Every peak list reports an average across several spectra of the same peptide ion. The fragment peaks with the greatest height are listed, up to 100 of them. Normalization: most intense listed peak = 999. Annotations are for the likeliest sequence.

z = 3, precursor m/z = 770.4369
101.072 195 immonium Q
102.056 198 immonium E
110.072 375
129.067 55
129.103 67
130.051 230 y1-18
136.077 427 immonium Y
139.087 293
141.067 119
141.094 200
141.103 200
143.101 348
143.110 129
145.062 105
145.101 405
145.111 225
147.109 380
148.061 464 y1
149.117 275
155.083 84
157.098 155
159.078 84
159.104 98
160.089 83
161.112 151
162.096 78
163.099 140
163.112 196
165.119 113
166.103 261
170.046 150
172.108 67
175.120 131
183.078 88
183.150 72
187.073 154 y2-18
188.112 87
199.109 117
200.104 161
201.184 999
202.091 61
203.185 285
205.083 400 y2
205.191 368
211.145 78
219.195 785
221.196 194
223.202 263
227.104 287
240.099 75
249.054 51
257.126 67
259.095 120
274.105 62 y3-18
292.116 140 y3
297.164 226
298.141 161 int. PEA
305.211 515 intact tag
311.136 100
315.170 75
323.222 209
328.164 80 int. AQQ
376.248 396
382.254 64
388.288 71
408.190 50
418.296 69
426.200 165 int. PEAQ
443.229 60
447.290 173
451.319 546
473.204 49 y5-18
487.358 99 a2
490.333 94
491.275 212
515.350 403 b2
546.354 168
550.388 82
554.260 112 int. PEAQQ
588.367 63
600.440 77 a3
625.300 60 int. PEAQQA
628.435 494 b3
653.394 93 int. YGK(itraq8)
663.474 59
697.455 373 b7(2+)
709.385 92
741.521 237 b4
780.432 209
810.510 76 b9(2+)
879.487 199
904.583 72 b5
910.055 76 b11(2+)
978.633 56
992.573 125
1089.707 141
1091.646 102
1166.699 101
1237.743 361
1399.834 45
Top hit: (itraq8)-PLLIYGK(itraq8)PEAQQASGE, 0.99
Modifications: an iTRAQ 8-plex tag on the N-terminus and an iTRAQ 8-plex tag on K7 | Share of listed intensity explained: 29% | Cleavages seen: 10 of 15 | Source protein: ATP-dependent Clp protease ATP-binding subunit ClpX (clpX, P0A6H1) | Species: Escherichia coli

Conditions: Origin (species): Escherichia coli. The fragments were produced by HCD.